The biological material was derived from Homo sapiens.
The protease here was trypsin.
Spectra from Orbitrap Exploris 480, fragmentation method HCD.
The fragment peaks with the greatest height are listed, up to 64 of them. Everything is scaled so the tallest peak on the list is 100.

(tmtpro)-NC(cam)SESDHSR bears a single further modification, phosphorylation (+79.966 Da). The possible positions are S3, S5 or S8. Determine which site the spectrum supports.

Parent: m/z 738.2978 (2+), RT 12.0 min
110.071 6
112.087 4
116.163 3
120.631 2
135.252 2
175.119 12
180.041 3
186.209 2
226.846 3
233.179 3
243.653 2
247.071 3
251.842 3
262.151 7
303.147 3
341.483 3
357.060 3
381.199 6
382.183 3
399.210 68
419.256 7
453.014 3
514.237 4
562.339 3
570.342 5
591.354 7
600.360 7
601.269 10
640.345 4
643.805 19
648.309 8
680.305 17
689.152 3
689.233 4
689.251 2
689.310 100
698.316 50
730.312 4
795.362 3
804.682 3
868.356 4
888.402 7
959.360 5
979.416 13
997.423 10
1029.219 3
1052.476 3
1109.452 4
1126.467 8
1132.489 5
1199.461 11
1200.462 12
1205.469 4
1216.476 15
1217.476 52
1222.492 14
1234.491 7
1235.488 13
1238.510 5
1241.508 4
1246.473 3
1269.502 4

Modification site S3, peptide (tmtpro)-NC(cam)S(ph)ESDHSR. Ion(s) y5 at 601.269 and y6 at 730.312: match for S3, no match for S5. Evidence: y2 at 262.151, y3 at 399.210 and y5 at 601.269. Fits S3. Does not fit S8.

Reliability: 98%
Identified fragments: 110.071 [imm H], 112.087 [imm R-NH3], 175.119 [y1], 262.151 [y2], 381.199 [y3-H2O], 382.183 [y3-NH3], 399.210 [y3], 419.256 [b1], 514.237 [y4], 601.269 [y5], 648.309 [b3-H3PO4], 689.310 [prec-H3PO4++], 730.312 [y6], 959.360 [y8-H3PO4], 979.416 [b6-H3PO4]